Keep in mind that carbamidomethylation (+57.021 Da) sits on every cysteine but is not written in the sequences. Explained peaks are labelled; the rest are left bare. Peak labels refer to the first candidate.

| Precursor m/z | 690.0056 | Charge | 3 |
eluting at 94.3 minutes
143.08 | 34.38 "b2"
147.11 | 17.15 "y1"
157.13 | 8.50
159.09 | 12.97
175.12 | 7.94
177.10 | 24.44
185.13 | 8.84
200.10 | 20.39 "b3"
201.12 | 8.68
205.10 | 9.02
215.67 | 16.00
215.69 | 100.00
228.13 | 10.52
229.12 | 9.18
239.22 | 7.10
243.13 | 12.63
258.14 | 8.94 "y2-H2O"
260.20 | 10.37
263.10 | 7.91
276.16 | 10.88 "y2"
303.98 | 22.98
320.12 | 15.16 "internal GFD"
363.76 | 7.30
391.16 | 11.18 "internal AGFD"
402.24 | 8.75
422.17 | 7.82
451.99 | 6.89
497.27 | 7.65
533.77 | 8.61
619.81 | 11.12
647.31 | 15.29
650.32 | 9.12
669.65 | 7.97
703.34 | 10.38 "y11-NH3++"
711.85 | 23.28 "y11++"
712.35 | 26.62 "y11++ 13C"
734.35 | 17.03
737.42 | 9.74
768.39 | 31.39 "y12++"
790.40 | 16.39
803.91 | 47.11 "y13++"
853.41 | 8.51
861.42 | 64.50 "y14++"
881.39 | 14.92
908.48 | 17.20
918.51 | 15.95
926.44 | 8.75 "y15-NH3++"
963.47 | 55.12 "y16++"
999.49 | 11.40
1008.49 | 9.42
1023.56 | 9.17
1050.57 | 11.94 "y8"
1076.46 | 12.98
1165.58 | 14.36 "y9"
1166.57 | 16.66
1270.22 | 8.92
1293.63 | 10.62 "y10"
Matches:
  AAGFDAIEQDLTQRFEEK: 99%
Calculated mass: 2066.9909 Da
Error: +2.0 ppm
Share of listed intensity explained: 44%
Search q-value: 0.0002
Measured neutral mass: 2066.995 Da

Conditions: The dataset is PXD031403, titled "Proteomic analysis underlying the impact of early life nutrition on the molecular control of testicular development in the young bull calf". The sample is from Bos taurus. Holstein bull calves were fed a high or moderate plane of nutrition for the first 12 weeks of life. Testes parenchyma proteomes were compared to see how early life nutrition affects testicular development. The peptides come from proteins digested with trypsin. Precursors were fragmented using HCD; instrument: Q Exactive.